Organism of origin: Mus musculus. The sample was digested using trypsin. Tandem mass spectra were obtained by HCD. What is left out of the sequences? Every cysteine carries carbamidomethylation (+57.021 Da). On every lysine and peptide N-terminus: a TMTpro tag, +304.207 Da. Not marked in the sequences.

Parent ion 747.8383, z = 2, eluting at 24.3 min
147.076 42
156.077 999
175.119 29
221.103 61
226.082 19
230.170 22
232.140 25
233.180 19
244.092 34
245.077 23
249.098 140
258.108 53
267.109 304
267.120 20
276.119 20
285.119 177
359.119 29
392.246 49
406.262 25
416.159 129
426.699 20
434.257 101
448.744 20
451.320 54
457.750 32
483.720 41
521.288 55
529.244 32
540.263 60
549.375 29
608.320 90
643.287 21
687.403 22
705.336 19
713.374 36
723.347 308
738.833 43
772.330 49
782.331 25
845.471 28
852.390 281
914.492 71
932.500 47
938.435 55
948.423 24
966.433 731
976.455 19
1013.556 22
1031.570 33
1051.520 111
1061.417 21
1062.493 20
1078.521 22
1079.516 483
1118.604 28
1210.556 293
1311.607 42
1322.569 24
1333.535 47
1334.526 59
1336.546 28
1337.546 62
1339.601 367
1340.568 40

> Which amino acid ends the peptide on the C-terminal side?
Histidine (H)

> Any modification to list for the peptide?
No modification to report.

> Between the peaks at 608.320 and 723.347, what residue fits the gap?
That is a gap of 115.027, so it matches aspartate (D) (residue mass 115.027).

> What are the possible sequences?
- ESSDENLMEH	very high, 99%

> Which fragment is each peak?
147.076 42 ?
156.077 999 y1
175.119 29 ?
221.103 61 ?
226.082 19 int(EN-18)
230.170 22 ?
232.140 25 ?
233.180 19 ?
244.092 34 int(EN)
245.077 23 int(DE)
249.098 140 ?
258.108 53 ?
267.109 304 y2-18
267.120 20 ?
276.119 20 ?
285.119 177 y2
359.119 29 int(DEN)
392.246 49 ?
406.262 25 a1
416.159 129 y3
426.699 20 ?
434.257 101 b1
448.744 20 ?
451.320 54 ?
457.750 32 ?
483.720 41 ?
521.288 55 b2
529.244 32 y4
540.263 60 ?
549.375 29 ?
608.320 90 b3
643.287 21 y5
687.403 22 ?
705.336 19 b4-18
713.374 36 ?
723.347 308 b4
738.833 43 parent-18(2+)
772.330 49 y6
782.331 25 ?
845.471 28 ?
852.390 281 b5
914.492 71 ?
932.500 47 ?
938.435 55 a6
948.423 24 b6-18
966.433 731 b6
976.455 19 ?
1013.556 22 ?
1031.570 33 ?
1051.520 111 a7
1061.417 21 y9
1062.493 20 b7-17
1078.521 22 ?
1079.516 483 b7
1118.604 28 ?
1210.556 293 b8
1311.607 42 a9
1322.569 24 b9-17
1333.535 47 ?
1334.526 59 ?
1336.546 28 ?
1337.546 62 ?
1339.601 367 b9
1340.568 40 ?

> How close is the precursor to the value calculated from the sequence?
Using the theoretical m/z of 747.8387, one obtains an error of -0.6 ppm.

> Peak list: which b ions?
b1, b2, b3, b4, b5, b6, b7, b8 and b9.

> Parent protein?
Bone morphogenetic protein receptor type-2 (Bmpr2, O35607), residues 679 to 688.